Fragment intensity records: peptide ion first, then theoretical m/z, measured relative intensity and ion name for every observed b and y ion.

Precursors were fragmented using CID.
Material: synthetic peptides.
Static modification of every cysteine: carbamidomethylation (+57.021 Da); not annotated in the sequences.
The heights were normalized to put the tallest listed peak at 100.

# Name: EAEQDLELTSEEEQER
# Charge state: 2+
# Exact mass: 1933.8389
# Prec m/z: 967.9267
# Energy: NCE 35
304.162   3 <y2>, 330.130   1 <b3>, 432.220   10 <y3>, 458.188   2 <b4>, 561.263   18 <y4>, 573.215   5 <b5>
686.299   16 <b6>, 690.305   38 <y5>, 803.366   11 <y13 2+>, 815.342   31 <b7>, 819.348   28 <y6>, 867.887   17 <y14 2+>
903.405   2 <y15 2+>, 906.380   100 <y7>, 928.426   42 <b8>, 1007.428   96 <y8>, 1029.474   29 <b9>, 1116.505   6 <b10>
1120.512   81 <y9>, 1245.548   7 <b11>, 1249.554   52 <y10>, 1362.638   13 <y11>, 1374.591   10 <b12>, 1477.665   13 <y12>
1503.633   8 <b13>, 1605.724   3 <y13>, 1631.692   5 <b14>, 1760.734   5 <b15>

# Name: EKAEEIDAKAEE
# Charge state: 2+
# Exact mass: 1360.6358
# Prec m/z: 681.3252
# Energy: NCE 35
258.145   11 <b2>, 277.103   5 <y2>, 329.182   9 <b3>, 331.653   2 <y6 2+>, 348.140   11 <y3>, 458.225   9 <b4>
476.235   22 <y4>, 507.759   9 <b9 2+>, 517.238   10 <y9 2+>, 543.277   24 <b10 2+>, 547.272   85 <y5>, 552.756   15 <y10 2+>
587.267   17 <b5>, 607.799   100 <b11 2+>, 616.804   29 <y11 2+>, 662.299   39 <y6>, 700.351   18 <b6>, 775.383   41 <y7>
815.378   64 <b7>, 886.415   34 <b8>, 904.426   47 <y8>, 1014.510   38 <b9>, 1033.468   9 <y9>, 1085.547   16 <b10>
1214.590   4 <b11>

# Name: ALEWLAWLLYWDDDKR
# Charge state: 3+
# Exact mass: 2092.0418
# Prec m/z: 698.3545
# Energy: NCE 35
303.214   2 <y2>, 314.171   2 <b3>, 499.222   2 <y7 2+>, 500.250   3 <b4>, 555.764   3 <y8 2+>, 612.306   4 <y9 2+>
613.334   5 <b5>, 684.372   2 <b6>, 705.346   4 <y10 2+>, 740.865   21 <y11 2+>, 797.407   17 <y12 2+>, 890.446   48 <y13 2+>
954.968   100 <y14 2+>

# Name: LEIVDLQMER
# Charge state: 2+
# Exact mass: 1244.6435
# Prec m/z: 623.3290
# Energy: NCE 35
243.134   50 <b2>, 304.162   8 <y2>, 356.218   35 <b3>, 435.202   27 <y3>, 445.724   1 <y7 2+>, 455.286   21 <b4>
502.266   36 <y8 2+>, 563.261   37 <y4>, 566.787   7 <y9 2+>, 570.313   21 <b5>, 676.345   27 <y5>, 683.397   17 <b6>
791.372   99 <y6>, 811.456   14 <b7>, 890.440   91 <y7>, 942.496   10 <b8>, 1003.524   100 <y8>, 1071.539   7 <b9>
1132.567   3 <y9>